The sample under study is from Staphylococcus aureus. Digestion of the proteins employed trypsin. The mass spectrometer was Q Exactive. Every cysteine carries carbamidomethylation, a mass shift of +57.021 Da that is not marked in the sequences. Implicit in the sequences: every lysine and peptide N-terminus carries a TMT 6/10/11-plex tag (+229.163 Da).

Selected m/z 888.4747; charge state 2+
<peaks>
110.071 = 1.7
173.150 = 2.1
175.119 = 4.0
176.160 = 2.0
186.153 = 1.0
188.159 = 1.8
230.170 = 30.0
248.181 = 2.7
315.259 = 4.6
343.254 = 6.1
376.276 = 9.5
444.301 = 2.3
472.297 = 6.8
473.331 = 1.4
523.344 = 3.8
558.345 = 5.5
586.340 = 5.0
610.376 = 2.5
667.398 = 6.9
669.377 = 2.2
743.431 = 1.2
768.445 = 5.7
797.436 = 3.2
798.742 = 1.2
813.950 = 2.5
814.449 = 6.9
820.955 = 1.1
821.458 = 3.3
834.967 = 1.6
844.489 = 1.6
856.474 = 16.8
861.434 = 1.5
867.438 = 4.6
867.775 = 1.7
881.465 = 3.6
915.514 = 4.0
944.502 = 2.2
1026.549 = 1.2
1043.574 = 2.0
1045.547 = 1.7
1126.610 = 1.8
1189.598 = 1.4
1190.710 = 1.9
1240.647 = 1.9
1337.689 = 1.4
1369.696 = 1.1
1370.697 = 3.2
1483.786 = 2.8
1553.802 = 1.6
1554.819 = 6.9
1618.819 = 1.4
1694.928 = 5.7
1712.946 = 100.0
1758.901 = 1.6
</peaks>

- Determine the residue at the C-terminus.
  K, lysine.

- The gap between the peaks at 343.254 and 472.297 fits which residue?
  The separation is 129.043, consistent with glutamate (E) at residue mass 129.043.

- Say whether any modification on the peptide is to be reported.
  Modified: yes (oxidation on M4).

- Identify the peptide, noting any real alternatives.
  LENM(ox)QFTGSFK (0.99)

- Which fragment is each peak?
  230.17 whole tag, 856.47 prec-CH4SO^2+, 376.28 y1, 667.40 y4, 472.30 b2, 343.25 b1, 768.45 y5, 558.35 a3, 586.34 b3, 315.26 a1, 915.51 y6, 523.34 y2, 797.44 b5-CH4SO, 610.38 y3, 444.30 a2, 944.50 b6-CH4SO, 669.38 b4-CH4SO, 1043.57 y7, 1240.65 y9-CH4SO, 1126.61 y8-CH4SO, 1045.55 b7-CH4SO, 861.43 b5, 1189.60 b9-CH4SO, 1026.55 y7-NH3, 1369.70 y10-CH4SO

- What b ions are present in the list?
  b1, b2, b3 and b5.